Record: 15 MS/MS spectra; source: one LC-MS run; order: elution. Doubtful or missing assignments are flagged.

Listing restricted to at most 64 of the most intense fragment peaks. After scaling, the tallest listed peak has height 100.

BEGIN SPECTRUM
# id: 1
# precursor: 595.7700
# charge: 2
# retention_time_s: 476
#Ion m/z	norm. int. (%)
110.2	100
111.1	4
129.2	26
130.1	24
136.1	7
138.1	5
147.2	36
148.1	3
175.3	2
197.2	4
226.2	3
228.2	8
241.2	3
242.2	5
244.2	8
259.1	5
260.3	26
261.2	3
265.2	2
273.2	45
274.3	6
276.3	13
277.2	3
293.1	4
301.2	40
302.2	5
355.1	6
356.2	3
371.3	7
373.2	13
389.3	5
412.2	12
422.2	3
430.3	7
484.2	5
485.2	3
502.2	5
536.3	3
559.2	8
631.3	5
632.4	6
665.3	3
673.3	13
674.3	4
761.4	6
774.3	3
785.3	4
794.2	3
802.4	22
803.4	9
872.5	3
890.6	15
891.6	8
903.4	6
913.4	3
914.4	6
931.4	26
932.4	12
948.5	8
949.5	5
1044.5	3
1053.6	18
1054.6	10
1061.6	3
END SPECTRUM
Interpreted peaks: 147.2 (y1), 276.3 (y2), 1061.6 (y10), 129.2 (y1-H2O), 259.1 (y2-NH3), 559.2 (y5-H2O), 872.5 (y8-NH3), 412.2 (b4-H2O or y4-H2O)
Rank 1: ETAQSPM(ox)PGEK (confidence 40%)

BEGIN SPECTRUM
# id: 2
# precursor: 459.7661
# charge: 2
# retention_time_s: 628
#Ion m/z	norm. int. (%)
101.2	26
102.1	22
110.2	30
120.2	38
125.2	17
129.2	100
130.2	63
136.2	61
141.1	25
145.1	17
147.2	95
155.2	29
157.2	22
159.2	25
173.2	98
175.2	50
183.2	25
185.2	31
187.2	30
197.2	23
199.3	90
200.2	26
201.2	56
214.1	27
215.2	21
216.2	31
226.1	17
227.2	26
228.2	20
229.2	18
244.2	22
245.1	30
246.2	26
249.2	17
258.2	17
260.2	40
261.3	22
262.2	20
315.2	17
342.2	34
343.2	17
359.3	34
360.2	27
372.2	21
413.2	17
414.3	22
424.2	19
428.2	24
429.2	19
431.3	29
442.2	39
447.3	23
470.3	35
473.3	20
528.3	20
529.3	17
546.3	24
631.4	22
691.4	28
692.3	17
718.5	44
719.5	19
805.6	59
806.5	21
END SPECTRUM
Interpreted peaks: 147.2 (y1), 359.3 (y3), 473.3 (y4), 631.4 (y6), 718.5 (y7), 805.6 (y8), 201.2 (b2), 129.2 (y1-H2O), 183.2 (b2-H2O), 428.2 (b5-H2O), 173.2 (a2), 260.2 (y2 or a3), 719.5 (y7 13C), 806.5 (y8 13C)
Rank 1: LSSGTNVIK (confidence 98%)

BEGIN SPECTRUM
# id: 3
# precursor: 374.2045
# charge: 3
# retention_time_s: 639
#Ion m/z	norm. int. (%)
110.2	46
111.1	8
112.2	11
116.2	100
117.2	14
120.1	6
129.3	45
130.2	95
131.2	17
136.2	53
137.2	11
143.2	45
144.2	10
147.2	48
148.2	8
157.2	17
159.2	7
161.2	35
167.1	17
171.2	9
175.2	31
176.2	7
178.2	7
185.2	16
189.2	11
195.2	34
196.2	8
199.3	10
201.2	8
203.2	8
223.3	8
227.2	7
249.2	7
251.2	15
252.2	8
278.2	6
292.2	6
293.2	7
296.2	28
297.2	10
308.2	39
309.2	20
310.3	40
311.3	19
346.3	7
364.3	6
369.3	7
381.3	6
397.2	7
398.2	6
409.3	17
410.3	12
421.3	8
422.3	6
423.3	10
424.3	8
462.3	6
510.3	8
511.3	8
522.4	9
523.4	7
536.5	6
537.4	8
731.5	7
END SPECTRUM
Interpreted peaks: 175.2 (y1), 423.3 (y7(2+)), 157.2 (y1-H2O), 195.2 (b3(2+) or y3(2+)), 120.1 (imm F)
Rank 1: KFIDLDDVR (confidence 45%); alternatively STTTGHLIYK (confidence 25%)
More than one peptide fits the precursor and some of the fragments.

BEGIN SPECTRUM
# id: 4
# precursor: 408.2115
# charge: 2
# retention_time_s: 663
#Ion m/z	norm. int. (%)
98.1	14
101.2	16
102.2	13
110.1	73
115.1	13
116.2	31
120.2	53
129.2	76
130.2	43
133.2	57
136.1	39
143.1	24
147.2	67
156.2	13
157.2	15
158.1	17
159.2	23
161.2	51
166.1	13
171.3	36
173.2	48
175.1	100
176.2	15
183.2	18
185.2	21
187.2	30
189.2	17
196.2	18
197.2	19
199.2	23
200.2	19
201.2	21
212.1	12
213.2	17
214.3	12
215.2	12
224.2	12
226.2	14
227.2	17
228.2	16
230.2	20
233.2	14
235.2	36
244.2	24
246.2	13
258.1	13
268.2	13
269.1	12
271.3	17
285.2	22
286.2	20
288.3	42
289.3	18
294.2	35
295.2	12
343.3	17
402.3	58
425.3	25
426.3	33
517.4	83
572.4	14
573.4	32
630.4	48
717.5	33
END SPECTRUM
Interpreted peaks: none made
Rank 1: unassigned

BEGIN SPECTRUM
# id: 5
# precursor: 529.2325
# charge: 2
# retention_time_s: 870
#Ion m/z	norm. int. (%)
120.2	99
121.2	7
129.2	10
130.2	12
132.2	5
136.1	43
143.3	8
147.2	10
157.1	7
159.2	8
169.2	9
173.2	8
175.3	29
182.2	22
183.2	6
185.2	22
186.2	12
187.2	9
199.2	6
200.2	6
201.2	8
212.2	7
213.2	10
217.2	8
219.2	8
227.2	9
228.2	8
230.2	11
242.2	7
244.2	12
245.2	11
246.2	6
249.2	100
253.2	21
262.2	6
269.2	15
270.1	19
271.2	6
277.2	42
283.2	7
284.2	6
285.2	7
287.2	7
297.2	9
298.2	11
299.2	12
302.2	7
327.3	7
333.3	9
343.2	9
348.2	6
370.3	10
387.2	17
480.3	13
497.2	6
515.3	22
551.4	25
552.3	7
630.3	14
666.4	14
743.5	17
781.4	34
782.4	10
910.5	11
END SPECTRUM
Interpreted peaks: 175.3 (y1), 262.2 (y2), 333.3 (y3), 480.3 (y4), 551.4 (y5), 666.4 (y6), 781.4 (y7), 910.5 (y8), 277.2 (b2), 157.1 (y1-H2O), 244.2 (y2-H2O), 249.2 (a2), 552.3 (y5 13C), 782.4 (y7 13C)
Rank 1: FEDDAFASR (confidence 99%)

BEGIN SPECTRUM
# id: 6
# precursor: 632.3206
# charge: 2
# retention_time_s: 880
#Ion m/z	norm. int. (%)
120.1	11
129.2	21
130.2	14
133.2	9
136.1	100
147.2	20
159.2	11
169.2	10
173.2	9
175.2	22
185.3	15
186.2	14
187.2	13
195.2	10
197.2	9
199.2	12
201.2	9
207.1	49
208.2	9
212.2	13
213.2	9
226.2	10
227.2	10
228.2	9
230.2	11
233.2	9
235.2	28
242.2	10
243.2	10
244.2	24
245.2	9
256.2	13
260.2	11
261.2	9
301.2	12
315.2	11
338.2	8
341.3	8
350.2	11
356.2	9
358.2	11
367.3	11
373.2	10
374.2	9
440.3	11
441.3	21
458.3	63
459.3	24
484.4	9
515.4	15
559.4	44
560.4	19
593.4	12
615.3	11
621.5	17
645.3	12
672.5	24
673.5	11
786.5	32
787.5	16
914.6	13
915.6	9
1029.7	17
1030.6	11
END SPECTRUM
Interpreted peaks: 175.2 (y1), 458.3 (y4), 559.4 (y5), 672.5 (y6), 786.5 (y7), 914.6 (y8), 1029.7 (y9), 515.4 (y9(2+)), 235.2 (b2), 350.2 (b3), 256.2 (y2-H2O), 440.3 (y4-H2O), 441.3 (y4-NH3), 207.1 (a2), 459.3 (y4 13C), 560.4 (y5 13C), 673.5 (y6 13C), 787.5 (y7 13C), 915.6 (y8 13C), 1030.6 (y9 13C)
Rank 1: YADQNLTPSVR (confidence 98%)

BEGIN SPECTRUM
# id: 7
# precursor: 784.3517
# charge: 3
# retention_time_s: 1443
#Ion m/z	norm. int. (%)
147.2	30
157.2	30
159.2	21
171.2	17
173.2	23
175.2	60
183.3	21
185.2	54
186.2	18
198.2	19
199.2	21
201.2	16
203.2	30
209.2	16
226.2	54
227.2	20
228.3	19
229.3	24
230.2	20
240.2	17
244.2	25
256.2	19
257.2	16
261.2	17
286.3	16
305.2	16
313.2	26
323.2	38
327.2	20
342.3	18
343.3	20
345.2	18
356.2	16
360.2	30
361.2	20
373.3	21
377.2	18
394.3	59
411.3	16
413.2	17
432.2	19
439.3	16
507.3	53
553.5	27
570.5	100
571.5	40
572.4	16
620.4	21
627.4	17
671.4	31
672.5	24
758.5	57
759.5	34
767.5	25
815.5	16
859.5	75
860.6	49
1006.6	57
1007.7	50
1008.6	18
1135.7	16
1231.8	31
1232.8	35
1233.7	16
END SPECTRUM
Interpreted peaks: none made
Rank 1: not identified

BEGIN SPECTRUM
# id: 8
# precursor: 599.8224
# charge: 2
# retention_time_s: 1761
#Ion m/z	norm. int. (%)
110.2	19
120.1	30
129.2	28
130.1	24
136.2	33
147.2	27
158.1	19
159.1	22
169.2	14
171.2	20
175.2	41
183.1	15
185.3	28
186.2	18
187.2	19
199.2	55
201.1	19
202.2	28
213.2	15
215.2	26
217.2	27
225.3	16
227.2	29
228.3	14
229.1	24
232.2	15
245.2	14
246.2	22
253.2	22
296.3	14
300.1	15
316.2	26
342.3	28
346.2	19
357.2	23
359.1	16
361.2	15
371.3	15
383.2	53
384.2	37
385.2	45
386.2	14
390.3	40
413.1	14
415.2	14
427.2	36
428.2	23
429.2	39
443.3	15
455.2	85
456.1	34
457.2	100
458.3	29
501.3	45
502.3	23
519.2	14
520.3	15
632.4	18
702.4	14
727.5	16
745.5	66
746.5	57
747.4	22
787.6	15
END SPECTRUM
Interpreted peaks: none made
Rank 1: no peptide assigned

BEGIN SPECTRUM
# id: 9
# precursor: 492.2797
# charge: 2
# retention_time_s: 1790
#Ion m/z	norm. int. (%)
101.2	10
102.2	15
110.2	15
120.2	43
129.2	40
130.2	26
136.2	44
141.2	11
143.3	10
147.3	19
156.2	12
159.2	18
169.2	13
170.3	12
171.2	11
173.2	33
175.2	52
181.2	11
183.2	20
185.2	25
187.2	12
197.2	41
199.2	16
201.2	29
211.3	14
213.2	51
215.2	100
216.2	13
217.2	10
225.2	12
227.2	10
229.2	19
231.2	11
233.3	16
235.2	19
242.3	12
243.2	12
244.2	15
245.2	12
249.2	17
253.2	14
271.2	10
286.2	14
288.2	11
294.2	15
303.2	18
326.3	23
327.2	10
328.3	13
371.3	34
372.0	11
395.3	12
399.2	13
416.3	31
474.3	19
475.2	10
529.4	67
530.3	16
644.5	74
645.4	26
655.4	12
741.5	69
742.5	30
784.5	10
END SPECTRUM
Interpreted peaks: 175.2 (y1), 303.2 (y2), 416.3 (y3), 529.4 (y4), 644.5 (y5), 741.5 (y6), 371.3 (y6(2+)), 243.2 (b2), 286.2 (y2-NH3), 225.2 (b2-H2O), 102.2 (a1), 215.2 (a2), 530.3 (y4 13C), 645.4 (y5 13C), 742.5 (y6 13C)
Rank 1: ELPDLLQR (confidence 95%)

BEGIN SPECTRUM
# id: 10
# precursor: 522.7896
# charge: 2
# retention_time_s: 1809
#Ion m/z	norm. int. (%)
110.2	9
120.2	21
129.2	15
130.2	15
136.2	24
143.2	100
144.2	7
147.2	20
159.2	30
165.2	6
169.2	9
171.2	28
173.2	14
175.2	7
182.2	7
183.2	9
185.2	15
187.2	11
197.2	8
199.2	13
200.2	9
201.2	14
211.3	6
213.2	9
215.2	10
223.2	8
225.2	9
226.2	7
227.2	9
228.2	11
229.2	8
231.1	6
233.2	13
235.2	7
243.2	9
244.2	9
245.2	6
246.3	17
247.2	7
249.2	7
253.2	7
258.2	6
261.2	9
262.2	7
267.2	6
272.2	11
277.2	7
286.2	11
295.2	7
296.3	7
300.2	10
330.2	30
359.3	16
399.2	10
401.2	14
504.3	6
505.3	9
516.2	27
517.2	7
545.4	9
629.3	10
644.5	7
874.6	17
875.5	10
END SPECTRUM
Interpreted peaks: 147.2 (y1), 246.3 (y2), 359.3 (y3), 545.4 (y4), 644.5 (y5), 874.6 (y7), 171.2 (b2), 286.2 (b3), 401.2 (b4), 129.2 (y1-H2O), 228.2 (y2-H2O), 143.2 (a2), 258.2 (a3), 159.2 (imm W), 875.5 (y7 13C)
Rank 1: AVDDVWIVK (confidence 98%)

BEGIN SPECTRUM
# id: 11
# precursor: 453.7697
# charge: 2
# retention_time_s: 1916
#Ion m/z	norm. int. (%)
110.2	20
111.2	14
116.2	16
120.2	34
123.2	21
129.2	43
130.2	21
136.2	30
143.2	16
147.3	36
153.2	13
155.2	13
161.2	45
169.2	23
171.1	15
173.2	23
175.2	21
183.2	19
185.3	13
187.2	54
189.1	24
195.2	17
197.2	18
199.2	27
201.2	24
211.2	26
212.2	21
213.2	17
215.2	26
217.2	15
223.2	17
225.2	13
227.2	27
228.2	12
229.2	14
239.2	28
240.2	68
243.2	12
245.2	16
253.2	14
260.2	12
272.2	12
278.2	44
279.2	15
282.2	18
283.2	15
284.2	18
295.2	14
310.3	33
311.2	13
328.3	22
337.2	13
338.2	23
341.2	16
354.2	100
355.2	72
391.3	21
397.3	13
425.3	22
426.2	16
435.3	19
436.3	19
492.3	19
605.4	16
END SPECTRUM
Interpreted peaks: 147.3 (y1), 278.2 (y2), 391.3 (y3), 492.3 (y4), 605.4 (y5), 189.1 (b2), 129.2 (y1-H2O), 260.2 (y2-H2O), 171.1 (b2-H2O), 284.2 (b3-H2O), 397.3 (b4-H2O), 161.2 (a2)
Rank 1: TSLLTIMK (confidence 90%)

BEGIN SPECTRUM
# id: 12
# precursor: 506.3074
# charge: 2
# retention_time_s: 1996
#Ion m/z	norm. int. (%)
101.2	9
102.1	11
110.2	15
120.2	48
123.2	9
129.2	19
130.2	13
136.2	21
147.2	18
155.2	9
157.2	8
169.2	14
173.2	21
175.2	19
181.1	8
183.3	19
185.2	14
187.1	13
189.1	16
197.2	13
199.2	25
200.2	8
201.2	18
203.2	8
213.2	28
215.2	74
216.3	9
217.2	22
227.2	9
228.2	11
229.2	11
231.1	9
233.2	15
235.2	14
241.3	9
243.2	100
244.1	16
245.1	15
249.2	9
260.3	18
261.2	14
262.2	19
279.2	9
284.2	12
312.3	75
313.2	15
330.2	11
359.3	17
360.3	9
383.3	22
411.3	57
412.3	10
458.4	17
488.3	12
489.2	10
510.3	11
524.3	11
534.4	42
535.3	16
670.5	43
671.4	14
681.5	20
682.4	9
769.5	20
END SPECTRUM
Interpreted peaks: 147.2 (y1), 260.3 (y2), 359.3 (y3), 458.4 (y4), 670.5 (y6), 769.5 (y7), 243.2 (b2), 129.2 (y1-H2O), 215.2 (a2), 671.4 (y6 13C)
Rank 1: IEVPDVVIK (confidence 85%)

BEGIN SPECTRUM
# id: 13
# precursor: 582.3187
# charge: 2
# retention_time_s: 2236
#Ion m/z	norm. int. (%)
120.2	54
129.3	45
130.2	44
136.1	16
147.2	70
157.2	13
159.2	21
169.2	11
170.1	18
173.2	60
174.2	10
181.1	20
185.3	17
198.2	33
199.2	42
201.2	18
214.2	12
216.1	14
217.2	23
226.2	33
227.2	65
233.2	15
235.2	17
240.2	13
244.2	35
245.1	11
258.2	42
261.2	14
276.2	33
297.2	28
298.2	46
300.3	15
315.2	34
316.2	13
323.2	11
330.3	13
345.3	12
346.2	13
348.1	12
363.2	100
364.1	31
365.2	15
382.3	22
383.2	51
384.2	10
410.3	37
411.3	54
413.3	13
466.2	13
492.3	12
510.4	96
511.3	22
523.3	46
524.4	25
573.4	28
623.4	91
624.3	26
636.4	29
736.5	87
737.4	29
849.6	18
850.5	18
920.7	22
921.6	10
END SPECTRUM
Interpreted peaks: none made
Rank 1: no reliable match

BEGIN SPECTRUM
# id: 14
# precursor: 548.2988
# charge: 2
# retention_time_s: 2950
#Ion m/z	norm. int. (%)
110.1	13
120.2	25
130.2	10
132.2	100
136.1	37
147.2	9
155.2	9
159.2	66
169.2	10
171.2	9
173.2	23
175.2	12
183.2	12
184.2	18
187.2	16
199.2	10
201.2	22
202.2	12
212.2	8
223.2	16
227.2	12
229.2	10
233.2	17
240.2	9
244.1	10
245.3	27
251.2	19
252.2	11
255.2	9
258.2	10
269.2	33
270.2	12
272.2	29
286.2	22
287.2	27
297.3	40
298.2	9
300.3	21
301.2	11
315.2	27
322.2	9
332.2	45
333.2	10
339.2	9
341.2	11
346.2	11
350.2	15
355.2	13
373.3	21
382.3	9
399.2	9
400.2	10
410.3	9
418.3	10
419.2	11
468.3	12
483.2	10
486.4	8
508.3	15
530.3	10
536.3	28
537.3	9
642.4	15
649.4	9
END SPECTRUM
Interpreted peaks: 175.2 (y1), 272.2 (y2), 400.2 (y3), 159.2 (b2), 110.1 (imm H)
Rank 1: ASSTVHLQPR (confidence 20%); alternatively RNQRGGGPPR isolated at M+1 (confidence 15%)
More than one peptide fits the precursor and some of the fragments.

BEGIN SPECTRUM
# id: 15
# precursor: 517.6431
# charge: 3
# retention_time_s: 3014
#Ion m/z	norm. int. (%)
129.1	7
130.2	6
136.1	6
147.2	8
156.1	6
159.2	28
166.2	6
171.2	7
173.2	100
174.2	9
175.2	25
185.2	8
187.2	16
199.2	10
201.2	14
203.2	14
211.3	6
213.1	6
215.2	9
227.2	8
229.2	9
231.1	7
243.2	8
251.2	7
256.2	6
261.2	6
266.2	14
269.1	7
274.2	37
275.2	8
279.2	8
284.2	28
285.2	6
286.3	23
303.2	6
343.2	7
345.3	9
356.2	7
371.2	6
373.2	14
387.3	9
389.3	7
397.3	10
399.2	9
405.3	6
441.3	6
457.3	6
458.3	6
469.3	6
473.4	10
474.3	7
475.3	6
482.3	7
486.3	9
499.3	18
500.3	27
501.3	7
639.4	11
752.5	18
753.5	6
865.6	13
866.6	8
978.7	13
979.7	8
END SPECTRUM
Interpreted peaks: none made
Rank 1: unassigned

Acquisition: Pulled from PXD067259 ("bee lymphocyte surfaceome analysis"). The specimen is from Apis mellifera. Experimental condition: material: hemocytes; extract: cell-surface tryptic shaving peptides. Protease for the digest: trypsin. Run on Orbitrap Exploris 240, fragmented with HCD. Fragments were measured at unit resolution, so match them within 0.5 m/z.